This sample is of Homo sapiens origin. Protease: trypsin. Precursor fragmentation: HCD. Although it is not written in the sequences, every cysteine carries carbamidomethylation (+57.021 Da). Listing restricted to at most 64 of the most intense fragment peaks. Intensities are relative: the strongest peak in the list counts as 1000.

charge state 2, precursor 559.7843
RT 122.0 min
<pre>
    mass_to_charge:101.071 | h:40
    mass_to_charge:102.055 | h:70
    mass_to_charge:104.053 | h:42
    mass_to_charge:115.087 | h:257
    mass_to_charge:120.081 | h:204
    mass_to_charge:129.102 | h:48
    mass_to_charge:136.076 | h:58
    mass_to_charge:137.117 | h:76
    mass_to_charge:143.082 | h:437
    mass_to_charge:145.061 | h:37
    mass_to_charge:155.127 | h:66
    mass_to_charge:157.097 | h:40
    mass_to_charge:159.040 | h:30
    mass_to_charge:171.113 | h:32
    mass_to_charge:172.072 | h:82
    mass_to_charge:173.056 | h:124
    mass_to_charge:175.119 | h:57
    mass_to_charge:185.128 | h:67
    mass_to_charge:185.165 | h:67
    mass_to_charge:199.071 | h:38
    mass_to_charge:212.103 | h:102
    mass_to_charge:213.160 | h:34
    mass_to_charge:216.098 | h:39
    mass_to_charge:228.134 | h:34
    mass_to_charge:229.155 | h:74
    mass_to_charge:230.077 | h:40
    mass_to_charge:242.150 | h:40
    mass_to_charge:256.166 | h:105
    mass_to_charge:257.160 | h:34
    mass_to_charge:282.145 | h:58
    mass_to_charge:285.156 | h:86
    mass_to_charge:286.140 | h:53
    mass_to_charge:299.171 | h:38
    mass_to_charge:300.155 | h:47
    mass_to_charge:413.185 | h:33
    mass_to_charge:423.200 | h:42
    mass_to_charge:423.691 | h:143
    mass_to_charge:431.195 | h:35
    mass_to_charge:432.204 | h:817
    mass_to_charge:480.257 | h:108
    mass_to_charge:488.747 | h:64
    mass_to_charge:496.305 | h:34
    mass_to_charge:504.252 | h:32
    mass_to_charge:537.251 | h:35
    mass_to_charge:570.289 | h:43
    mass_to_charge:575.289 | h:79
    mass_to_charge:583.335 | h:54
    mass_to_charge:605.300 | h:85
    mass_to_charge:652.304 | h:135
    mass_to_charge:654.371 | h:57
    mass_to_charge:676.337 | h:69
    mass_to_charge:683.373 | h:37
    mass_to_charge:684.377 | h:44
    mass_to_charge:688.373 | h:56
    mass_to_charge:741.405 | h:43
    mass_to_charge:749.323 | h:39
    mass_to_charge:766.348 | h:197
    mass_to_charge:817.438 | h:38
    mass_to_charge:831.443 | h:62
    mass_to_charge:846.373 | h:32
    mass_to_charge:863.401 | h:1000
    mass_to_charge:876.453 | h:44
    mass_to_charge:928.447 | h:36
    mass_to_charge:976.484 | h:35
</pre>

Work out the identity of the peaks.
175.119 y1 +R; 480.257 y4 +GTF; 652.304 y6 +GD; 766.348 y7 +N; 863.401 y8 +P; 432.204 y8++; 976.484 y9 +I; 488.747 y9++; 143.082 b1 +(carb)-V; 256.166 b2 +I; 749.323 y7-NH3; 846.373 y8-NH3; 423.200 y8-H2O++; 423.691 y8-NH3++; 115.087 a1; 145.061 internal-GD-CO; 172.072 internal-NG; 173.056 internal-GD; 212.103 internal-PN; 230.077 internal-GDG; 120.081 imm F

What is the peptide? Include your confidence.
#1 (carb)-VIPNGDGTFR [99%]

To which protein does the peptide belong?
Filamin-C (FLNC, Q14315), residues 718 to 727.

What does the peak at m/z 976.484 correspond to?
At m/z 976.484: y9, corresponding to the last 9 residues (IPNGDGTFR), charge 1+.